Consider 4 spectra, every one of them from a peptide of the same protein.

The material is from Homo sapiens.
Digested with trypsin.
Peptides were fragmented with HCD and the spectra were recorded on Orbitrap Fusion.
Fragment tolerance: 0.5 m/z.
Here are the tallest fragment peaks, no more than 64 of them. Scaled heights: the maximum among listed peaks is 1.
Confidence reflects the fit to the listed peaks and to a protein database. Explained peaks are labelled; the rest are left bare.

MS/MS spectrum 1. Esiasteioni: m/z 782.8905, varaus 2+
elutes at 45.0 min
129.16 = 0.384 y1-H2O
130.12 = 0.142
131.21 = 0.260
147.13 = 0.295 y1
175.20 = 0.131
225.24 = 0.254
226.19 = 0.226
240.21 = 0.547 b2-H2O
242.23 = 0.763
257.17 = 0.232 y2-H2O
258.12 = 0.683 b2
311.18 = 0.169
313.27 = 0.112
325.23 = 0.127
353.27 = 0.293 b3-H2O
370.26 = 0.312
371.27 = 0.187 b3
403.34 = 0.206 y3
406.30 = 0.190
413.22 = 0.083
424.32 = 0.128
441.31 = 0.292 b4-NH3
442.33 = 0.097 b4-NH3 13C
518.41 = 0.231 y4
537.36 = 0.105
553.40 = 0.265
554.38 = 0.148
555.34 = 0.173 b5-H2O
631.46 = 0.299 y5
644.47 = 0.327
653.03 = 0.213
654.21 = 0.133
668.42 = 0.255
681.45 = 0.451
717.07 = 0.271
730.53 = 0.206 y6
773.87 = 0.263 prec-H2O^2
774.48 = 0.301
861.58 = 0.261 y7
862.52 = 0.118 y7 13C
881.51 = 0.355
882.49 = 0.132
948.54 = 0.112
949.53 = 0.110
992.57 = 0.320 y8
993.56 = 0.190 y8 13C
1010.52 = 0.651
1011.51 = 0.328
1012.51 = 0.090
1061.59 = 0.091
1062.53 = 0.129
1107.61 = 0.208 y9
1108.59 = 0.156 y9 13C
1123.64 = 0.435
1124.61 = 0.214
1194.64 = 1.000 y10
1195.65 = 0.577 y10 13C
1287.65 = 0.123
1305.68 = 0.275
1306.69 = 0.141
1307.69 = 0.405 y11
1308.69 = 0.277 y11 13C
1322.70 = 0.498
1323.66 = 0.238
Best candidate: EQLSDMMVLDKQK [99%]

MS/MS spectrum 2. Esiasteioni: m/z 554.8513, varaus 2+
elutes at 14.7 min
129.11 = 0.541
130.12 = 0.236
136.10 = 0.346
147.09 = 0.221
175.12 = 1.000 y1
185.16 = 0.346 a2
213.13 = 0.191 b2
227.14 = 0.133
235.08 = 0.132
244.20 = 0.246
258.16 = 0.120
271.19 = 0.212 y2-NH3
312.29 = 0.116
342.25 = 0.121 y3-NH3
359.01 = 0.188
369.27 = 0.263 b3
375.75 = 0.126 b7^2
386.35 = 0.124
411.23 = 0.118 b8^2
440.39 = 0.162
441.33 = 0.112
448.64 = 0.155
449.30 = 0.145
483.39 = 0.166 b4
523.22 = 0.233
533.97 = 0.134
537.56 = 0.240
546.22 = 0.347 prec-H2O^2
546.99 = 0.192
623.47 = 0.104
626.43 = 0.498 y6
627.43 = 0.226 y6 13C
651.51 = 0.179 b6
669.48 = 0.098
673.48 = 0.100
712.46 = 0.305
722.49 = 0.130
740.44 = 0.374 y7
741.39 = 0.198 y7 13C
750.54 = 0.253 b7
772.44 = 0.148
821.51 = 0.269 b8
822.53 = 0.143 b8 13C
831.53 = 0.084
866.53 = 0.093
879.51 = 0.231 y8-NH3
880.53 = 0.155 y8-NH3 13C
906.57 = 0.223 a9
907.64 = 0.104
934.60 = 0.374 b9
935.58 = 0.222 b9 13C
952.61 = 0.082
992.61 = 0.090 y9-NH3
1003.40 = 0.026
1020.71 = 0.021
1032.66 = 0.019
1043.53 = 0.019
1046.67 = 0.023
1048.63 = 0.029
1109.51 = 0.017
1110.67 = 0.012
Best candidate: VLRNPAVALR [99%]

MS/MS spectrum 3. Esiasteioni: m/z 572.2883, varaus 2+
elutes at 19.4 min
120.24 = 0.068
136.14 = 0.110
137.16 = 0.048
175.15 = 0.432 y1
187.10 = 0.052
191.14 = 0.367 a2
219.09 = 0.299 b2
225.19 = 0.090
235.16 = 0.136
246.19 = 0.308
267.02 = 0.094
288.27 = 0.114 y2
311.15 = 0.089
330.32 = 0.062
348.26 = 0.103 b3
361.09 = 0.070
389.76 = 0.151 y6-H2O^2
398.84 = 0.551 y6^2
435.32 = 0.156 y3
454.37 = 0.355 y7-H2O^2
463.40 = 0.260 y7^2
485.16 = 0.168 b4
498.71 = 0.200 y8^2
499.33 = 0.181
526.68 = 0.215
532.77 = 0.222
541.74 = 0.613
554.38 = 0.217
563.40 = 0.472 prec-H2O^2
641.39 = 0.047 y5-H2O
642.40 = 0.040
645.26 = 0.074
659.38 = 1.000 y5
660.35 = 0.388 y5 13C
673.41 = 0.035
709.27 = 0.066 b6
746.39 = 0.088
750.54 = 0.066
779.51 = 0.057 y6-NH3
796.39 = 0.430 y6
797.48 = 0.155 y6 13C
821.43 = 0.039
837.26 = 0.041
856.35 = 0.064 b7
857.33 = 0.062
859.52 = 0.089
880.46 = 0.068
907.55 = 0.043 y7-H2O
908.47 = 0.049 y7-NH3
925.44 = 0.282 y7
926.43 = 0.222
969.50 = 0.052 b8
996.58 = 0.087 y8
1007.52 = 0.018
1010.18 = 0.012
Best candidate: FAEHSHFLR [99%]

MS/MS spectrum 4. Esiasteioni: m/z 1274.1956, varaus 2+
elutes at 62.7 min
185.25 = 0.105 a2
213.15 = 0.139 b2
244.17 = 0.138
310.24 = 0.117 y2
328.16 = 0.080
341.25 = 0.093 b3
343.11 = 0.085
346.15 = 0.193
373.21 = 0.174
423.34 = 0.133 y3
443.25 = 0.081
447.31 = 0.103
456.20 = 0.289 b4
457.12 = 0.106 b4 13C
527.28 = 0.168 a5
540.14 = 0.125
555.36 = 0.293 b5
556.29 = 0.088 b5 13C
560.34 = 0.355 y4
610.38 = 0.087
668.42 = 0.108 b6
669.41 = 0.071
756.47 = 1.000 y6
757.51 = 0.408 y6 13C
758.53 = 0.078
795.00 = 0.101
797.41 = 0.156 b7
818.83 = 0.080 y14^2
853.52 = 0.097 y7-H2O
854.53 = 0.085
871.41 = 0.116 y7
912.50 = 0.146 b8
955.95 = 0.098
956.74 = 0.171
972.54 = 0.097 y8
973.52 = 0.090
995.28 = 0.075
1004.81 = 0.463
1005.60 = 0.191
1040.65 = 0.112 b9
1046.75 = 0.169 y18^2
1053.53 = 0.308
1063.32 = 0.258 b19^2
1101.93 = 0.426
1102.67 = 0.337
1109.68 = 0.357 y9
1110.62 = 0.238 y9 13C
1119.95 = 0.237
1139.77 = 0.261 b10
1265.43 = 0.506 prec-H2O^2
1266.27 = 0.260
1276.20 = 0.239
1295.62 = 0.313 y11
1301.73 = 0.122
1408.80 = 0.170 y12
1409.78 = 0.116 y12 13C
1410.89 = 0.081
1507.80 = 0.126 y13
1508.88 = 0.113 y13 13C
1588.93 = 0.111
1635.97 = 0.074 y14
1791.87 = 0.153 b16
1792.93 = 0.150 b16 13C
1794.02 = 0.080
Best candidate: VIQDVLEDKVLSVHTDPVHLYK [99%]

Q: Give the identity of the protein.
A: Ras GTPase-activating-like protein IQGAP3 (IQGAP3, Q86VI3).